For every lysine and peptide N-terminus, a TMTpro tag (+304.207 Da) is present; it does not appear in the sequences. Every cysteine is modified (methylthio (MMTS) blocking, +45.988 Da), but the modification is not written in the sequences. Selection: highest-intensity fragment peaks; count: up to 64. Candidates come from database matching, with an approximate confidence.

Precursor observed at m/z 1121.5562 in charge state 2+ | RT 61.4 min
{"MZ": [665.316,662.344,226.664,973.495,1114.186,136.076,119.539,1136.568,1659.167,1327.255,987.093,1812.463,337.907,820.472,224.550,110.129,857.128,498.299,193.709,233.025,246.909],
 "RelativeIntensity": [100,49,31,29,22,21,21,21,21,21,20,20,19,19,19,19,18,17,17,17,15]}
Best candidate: NENPVDYTVQIPPSTTY (prob. 0.90)
Formula: C94[13C]7H153N21[15N]2O34 | Monoisotopic mass: 2241.1126 Da | Mass error: -6.6 ppm | Intensity explained: 41% | Cleavages seen: 4 of 16 | Source protein: Interleukin enhancer-binding factor 3 (ILF3, Q12906) | Residues: 349-365 | Neutral mass: 2241.098 Da | Order not shown by the fragments: N1-N3, P4-D6, T8-I11, P12-Y17
Ions assigned: {"y6": 665.316, "b3": 662.344, "b6": 973.495, "b7": 1136.568, "imm(Y)": 136.076}

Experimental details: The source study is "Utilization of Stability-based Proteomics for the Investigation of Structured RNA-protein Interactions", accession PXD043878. The sample derives from Homo sapiens. The proteins were cleaved with trypsin. Note that the data were acquired on Orbitrap Exploris 480 with HCD fragmentation.